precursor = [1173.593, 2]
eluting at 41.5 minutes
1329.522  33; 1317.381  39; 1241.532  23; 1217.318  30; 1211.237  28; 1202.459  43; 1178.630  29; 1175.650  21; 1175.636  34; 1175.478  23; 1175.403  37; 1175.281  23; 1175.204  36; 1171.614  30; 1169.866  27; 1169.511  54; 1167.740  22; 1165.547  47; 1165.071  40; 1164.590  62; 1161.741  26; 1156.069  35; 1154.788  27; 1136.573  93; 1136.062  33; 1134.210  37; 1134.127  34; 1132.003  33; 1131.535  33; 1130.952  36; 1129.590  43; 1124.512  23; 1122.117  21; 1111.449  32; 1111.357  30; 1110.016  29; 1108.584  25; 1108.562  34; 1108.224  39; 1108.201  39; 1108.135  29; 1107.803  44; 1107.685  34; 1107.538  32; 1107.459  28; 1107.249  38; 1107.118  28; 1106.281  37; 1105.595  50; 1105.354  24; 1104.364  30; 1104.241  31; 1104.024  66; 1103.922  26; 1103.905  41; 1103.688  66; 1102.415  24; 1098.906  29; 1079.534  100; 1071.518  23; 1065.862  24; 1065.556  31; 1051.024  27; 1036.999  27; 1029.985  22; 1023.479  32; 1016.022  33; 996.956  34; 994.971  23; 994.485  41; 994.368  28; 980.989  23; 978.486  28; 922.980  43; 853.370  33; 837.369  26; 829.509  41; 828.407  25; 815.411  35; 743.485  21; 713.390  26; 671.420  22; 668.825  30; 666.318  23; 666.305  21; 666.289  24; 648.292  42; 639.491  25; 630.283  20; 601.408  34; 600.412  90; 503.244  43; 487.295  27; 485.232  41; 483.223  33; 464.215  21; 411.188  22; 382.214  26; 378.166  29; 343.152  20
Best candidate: SSASGIYGNFGQANYSAAKLGILG
Certainty: fairly confident
Alternatives: n/a
PTMs: none; Elemental formula: C104H160N28O34; Bond coverage: 10 of 23; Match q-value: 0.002; Protein's organism: Mus musculus; Measured neutral mass: 2345.171 Da; Order not shown by the fragments: S1-A3, S4-I6, G8-N9, F10-Q12, A13-Y15, S16-A18, K19-L20, G21-I22
Assigned peaks:
600.412 y6
829.509 y9
1051.024 y21++
503.244 b6
666.305 b7
837.369 b9
1169.511 b12
994.485 b20++
1079.534 b22++
1136.062 b23++
485.232 b6-H2O
648.292 b7-H2O
1164.590 prec-H2O++
1165.071 prec-NH3++

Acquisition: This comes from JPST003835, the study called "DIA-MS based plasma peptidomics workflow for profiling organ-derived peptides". organism=Mus musculus. Sample conditions: material: liver; extract: endogenous peptide extract. Enzyme: none (no digestion step). Spectra from timsTOF HT.